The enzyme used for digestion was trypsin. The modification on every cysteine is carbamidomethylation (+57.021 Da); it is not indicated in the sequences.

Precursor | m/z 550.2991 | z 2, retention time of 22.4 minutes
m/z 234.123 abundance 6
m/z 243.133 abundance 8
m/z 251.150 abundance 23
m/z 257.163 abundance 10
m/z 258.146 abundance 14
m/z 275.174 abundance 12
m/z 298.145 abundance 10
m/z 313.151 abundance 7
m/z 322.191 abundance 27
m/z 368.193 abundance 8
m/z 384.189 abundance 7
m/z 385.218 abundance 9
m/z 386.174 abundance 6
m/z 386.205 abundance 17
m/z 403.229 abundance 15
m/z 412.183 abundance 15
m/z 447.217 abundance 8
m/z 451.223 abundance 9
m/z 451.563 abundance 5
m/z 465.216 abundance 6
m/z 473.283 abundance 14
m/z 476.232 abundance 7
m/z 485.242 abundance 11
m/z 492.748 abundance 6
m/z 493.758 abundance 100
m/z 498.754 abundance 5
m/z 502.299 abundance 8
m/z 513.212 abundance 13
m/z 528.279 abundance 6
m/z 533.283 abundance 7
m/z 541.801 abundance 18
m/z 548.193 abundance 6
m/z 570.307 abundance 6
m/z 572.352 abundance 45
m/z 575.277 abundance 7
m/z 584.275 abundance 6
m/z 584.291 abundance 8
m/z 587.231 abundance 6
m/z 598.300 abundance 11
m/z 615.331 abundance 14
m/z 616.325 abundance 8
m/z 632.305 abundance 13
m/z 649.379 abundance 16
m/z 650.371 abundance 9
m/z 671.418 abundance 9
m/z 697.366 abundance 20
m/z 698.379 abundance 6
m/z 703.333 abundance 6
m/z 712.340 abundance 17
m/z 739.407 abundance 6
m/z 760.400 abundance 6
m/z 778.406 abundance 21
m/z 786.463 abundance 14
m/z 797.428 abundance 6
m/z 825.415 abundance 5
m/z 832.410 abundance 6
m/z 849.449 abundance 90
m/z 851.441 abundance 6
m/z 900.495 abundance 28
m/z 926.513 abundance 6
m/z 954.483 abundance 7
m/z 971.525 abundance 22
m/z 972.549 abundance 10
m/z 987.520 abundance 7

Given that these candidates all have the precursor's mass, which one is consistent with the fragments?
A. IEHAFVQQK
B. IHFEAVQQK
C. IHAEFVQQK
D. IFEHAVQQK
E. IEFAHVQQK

Option C: IHAEFVQQK.

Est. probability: 99%
Peak labels:
ion	m/z
b2	251.150
y2-H2O	257.163
y2-NH3	258.146
y2	275.174
b3	322.191
y3-H2O	385.218
y3-NH3	386.205
y3	403.229
b4	451.223
y8-NH3 2+	485.242
y8 2+	493.758
y4	502.299
a5	570.307
b5	598.300
y5	649.379
b6	697.366
y6-H2O	760.400
y6	778.406
a7	797.428
b7	825.415
y7-NH3	832.410
y7	849.449
Likely interfering peptide: KADNVVNIAR/2 at m/z 550.31, with y4 473.283, b5 528.279, y5 572.352, y6 671.418, y8 900.495, y9 971.525